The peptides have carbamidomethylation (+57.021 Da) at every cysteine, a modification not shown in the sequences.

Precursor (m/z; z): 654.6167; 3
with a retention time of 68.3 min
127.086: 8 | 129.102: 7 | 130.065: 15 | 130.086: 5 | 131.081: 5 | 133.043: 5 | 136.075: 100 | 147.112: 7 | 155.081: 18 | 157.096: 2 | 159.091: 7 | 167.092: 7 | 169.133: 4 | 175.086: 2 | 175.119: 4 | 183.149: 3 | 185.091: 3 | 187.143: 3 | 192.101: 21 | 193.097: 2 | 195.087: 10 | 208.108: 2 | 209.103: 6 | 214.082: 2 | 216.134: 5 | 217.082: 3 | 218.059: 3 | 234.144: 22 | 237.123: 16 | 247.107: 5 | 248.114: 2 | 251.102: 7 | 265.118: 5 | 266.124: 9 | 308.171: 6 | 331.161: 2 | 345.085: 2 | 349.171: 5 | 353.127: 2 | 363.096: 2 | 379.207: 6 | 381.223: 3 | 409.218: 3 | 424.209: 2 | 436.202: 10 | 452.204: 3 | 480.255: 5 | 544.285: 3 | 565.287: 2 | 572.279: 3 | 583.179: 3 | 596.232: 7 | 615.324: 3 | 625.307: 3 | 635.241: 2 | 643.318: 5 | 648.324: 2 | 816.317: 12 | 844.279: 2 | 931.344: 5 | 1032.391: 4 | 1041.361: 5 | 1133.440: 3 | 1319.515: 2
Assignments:
- y1-H2O, 129.102
- y1-NH3, 130.086
- immonium C(cam), 133.043
- immonium Y, 136.075
- y1, 147.112
- immonium W, 159.091
- internal-GH-CO, 167.092
- internal-GH, 195.087
- internal-HA, 209.103
- y2-H2O, 216.134
- internal-TD, 217.082
- internal-GC, 218.059
- y2, 234.144
- a2, 237.123
- b2-H2O, 247.107
- b2, 265.118
- internal-GHA, 266.124
- internal-IGH, 308.171
- y3-H2O, 331.161
- internal-CSD-H2O, 345.085
- y3, 349.171
- internal-CSD, 363.096
- internal-IGHA, 379.207
- internal-TIGH, 409.218
- y4, 436.202
- internal-GHAW, 452.204
- a5, 544.285
- b5, 572.279
- y5, 596.232
- a6, 615.324
- b6-H2O, 625.307
- y6-H2O, 635.241
- b6, 643.318
- y7, 816.317
- y8, 931.344
- y9, 1032.391
- y10, 1133.440
- y11, 1319.515
Assignment: YTIGHAWTTDYGCSDSK, secure, 99%
PTMs: only the fixed ones
Cleavages seen: 12 of 16
Precursor neutral mass: 1960.828 Da

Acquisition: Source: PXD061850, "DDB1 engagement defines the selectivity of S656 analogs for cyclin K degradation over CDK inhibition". The biological material was derived from Homo sapiens. Sample conditions: strain: OCI-AML5; material: cells. The digesting enzyme was trypsin. Instrument: Q Exactive HF, HCD.